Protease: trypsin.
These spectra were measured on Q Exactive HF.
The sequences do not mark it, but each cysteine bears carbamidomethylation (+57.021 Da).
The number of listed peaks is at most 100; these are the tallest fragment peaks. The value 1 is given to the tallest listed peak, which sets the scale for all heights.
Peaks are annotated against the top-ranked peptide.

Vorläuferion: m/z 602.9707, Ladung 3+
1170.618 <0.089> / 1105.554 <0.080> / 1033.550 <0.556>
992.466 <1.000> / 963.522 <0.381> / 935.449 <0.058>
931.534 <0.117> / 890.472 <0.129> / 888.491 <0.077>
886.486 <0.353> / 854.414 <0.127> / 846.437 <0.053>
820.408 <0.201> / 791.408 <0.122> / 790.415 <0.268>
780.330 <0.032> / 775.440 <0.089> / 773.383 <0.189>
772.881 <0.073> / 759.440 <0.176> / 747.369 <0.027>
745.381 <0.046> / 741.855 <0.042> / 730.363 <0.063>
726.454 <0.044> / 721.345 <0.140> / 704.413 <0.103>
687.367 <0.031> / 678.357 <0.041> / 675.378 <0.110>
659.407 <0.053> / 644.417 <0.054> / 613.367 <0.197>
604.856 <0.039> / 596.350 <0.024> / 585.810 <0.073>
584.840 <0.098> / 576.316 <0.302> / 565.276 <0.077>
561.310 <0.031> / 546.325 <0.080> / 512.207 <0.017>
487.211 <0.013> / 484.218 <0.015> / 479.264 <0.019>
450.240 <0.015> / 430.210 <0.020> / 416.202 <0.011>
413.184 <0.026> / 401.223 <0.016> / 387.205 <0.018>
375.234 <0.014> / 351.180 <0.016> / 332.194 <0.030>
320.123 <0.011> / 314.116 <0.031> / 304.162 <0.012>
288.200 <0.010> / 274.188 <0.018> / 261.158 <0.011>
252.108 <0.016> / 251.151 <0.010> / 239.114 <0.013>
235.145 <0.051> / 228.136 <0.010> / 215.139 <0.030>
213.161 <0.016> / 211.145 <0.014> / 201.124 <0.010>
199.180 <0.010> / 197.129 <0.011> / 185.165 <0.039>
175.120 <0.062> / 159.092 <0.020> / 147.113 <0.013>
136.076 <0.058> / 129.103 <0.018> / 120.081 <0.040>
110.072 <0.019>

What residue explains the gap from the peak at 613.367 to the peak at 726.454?
A difference of 113.087 is observed; it matches leucine or isoleucine (L/I), residue mass 113.084.

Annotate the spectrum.
| m/z | ion |
|---|---|
| 175.120 | y1 |
| 304.162 | y2 |
| 613.367 | y5 |
| 726.454 | y6 |
| 886.486 | y7 |
| 1033.550 | y8 |
| 1170.618 | y9 |
| 585.810 | y9^2 |
| 772.881 | y13^2 |
| 854.414 | y14^2 |
| 235.145 | a2 |
| 110.072 | imm. H |
| 120.081 | imm. F |
| 136.076 | imm. Y |

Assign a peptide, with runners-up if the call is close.
VYSEGTHFCIPLVER
Assignment confidence: confident, 99%